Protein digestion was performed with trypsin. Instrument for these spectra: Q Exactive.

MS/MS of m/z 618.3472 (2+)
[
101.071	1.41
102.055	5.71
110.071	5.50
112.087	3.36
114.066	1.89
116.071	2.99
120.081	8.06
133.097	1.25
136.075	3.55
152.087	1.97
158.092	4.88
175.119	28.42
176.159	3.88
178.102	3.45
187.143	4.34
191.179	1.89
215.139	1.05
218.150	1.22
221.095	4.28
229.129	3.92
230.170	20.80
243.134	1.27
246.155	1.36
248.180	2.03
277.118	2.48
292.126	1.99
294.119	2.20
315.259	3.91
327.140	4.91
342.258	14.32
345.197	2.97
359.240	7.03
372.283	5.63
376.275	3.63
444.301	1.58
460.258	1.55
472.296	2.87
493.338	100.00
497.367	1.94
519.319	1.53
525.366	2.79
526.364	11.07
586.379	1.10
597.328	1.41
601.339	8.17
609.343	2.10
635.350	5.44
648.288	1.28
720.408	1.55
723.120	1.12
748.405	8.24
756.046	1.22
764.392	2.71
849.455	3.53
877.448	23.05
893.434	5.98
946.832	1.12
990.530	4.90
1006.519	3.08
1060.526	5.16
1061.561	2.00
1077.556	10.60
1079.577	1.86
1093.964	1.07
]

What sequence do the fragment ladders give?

The neutral mass of the precursor (m/z 618.3472, 2+) is 1234.680 Da.

Here is the y series, read from the C-terminus and starting from water plus a proton (19.018):
y1 175.119: +156.101 = R
y2 246.155: +71.036 = A
y3 359.240: +113.085 = L/I
y5 635.350: +276.110 = possibly E + F (order not shown)
y6 764.392: +129.042 = E
y7 893.434: +129.042 = E
The whole peptide (MH+) lies 342.25 above the last y ion, matching L/I with the terminal +229.16

b ladder (N-terminus first), start = proton (1.007):
b2 472.296: +471.289 = possibly E + L/I, after taking off the terminal +229.16 (order not shown)
b3 601.339: +129.043 = E
b4 748.405: +147.066 = F
b5 877.448: +129.043 = E
b6 990.530: +113.082 = L/I
b7 1061.561: +71.031 = A
Beyond the last b ion, up to the whole peptide (MH+, less water): 156.12 = R

This spectrum was matched to [+229.1629]-LEEFEIAR, which has a computed mass of 1234.676 Da. Note that the steps do not separate L from I.

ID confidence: near certain
Ion assignments:
imm E: 102.055
imm R-NH3: 112.087
imm F: 120.081
y1-NH3: 158.092
y1: 175.119
y2-NH3: 229.129
tag ion: 230.170
y2: 246.155
a1: 315.259
y3: 359.240
a2: 444.301
b2: 472.296
b3: 601.339
precursor-H2O++: 609.343
y5: 635.350
a4: 720.408
b4: 748.405
y6: 764.392
a5: 849.455
b5: 877.448
y7: 893.434
b6: 990.530
b7: 1061.561